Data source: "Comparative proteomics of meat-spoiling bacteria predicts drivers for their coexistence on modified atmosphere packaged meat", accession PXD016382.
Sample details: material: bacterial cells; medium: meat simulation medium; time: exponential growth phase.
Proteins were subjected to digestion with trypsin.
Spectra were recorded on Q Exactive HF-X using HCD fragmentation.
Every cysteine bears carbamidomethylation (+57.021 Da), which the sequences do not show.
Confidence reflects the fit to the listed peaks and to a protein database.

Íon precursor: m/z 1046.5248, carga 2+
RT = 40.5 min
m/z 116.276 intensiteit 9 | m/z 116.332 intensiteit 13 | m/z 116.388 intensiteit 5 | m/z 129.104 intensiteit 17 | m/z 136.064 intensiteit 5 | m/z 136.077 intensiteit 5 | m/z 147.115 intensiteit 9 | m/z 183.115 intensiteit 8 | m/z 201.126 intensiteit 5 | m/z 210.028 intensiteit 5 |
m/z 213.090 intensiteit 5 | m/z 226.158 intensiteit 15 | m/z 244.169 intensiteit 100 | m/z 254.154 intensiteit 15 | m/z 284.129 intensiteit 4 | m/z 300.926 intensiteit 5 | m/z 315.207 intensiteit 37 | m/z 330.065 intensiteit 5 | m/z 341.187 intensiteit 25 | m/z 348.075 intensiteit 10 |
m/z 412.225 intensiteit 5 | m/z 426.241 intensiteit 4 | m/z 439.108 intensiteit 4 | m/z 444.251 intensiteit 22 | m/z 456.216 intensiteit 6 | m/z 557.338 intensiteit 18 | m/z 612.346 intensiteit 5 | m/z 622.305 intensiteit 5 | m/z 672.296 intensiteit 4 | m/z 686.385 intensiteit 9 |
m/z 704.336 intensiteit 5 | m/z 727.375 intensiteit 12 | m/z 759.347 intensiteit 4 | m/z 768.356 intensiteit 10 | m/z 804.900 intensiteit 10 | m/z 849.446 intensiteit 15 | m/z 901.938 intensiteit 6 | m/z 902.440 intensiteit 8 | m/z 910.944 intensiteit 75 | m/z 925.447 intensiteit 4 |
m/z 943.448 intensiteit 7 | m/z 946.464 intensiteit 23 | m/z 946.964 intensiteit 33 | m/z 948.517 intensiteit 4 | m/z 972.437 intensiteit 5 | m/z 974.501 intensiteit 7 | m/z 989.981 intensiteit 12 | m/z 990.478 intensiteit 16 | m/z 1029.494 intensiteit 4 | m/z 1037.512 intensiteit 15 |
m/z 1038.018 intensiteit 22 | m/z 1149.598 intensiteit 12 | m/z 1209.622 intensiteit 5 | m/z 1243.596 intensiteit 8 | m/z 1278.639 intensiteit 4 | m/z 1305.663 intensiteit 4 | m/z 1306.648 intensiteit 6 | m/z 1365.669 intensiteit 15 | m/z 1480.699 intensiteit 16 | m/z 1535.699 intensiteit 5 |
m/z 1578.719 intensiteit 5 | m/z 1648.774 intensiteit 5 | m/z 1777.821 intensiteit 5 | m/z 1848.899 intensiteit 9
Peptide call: ISAPDKDSESNVYEIEAPK [very high, 99%]
PTMs: none
Formula: C90H142N22O35
Error: +16.4 ppm
Cleavages seen: 16 of 18
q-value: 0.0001
Neutral mass: 2091.035 Da
Fragment annotation: 129.104 y1-H2O, 136.077 immonium Y, 147.115 y1, 183.115 b2-H2O, 201.126 b2, 213.090 int PD, 226.158 y2-H2O, 244.169 y2, 254.154 b3-H2O, 284.129 int APD, 315.207 y3, 341.187 int PDK, 412.225 int APDK, 426.241 y4-H2O, 444.251 y4, 456.216 int PDKD, 557.338 y5, 612.346 b6, 622.305 b12++, 672.296 int PDKDSE, 686.385 y6, 727.375 b7, 759.347 b14-H2O++, 768.356 b14++, 804.900 y14++, 849.446 y7, 901.938 y16-H2O++, 902.440 y16-NH3++, 910.944 y16++, 925.447 b9-H2O, 943.448 b9, 946.464 y17++, 946.964 y17++ iso1, 948.517 y8, 989.981 y18++, 990.478 y18++ iso1, 1037.512 precursor-H2O++, 1038.018 precursor-NH3++, 1149.598 y10, 1243.596 b12, 1278.639 y11, 1365.669 y12, 1480.699 y13, 1535.699 b14, 1648.774 b15, 1777.821 b16, 1848.899 b17